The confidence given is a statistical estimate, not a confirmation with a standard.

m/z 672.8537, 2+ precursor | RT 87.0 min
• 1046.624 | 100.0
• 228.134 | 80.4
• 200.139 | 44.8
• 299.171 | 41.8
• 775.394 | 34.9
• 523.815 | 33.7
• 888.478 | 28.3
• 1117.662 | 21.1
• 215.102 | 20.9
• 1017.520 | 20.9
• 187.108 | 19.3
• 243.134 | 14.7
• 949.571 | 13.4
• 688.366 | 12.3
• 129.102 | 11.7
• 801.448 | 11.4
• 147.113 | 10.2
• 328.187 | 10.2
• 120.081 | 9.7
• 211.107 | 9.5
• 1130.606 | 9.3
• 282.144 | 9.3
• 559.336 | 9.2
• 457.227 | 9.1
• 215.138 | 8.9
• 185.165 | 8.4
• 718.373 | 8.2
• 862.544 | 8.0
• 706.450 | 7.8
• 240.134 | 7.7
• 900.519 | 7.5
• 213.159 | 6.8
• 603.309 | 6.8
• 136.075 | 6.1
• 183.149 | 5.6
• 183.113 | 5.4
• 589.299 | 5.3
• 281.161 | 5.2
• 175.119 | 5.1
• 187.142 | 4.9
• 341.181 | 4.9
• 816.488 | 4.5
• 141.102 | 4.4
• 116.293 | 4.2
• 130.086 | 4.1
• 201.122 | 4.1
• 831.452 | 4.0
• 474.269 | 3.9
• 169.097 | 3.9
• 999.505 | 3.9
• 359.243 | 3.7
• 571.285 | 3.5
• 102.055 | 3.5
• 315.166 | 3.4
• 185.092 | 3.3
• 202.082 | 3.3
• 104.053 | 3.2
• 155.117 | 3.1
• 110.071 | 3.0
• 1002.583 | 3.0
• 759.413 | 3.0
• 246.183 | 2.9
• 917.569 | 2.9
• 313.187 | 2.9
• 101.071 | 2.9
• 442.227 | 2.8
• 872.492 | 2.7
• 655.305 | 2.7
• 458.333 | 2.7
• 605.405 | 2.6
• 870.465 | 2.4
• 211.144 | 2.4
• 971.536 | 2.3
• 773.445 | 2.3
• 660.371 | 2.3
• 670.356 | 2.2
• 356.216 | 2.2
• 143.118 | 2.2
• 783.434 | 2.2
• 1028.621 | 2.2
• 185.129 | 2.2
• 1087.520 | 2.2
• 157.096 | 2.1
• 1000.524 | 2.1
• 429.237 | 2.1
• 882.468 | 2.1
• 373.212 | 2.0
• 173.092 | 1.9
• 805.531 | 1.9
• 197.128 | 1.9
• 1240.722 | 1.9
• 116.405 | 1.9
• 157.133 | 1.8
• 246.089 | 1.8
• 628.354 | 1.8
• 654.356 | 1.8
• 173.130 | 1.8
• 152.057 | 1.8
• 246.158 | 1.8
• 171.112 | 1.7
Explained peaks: y7 at 775.394 | y8 at 888.478 | b2 at 215.102 | y9 at 1017.520 | a2 at 187.108 | b3 at 328.187 | y10 at 1130.606 | b4 at 457.227 | y5 at 603.309 | y1 at 175.119 | y4 at 474.269 | y9-H2O at 999.505 | y3 at 359.243 | imm E at 102.055 | y8-H2O at 870.465 | internal-LEL at 356.216 | a4 at 429.237 | y2 at 246.158
Peptide matches:
1. DVLELTAEDIAR | secure, 99%
Mass error: -0.3 ppm
Explained intensity: 22%
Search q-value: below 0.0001
Residues the ladder does not order: D1-V2, T6-A7
Likely interfering peptide: NLAPSGVTFVIVK (2+), giving y1 at 147.113 | b2 at 228.134 | y2 at 246.183 | b3 at 299.171 | y4 at 458.333 | y5 at 605.405 | y6 at 706.450 | y8 at 862.544 | y9 at 949.571 | y10 at 1046.624 | y11 at 1117.662

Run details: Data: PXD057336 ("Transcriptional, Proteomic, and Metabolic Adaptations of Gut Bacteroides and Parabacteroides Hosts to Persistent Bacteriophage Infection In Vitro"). The digesting enzyme was trypsin. Instrument: Orbitrap Exploris 480 (fragmentation by HCD).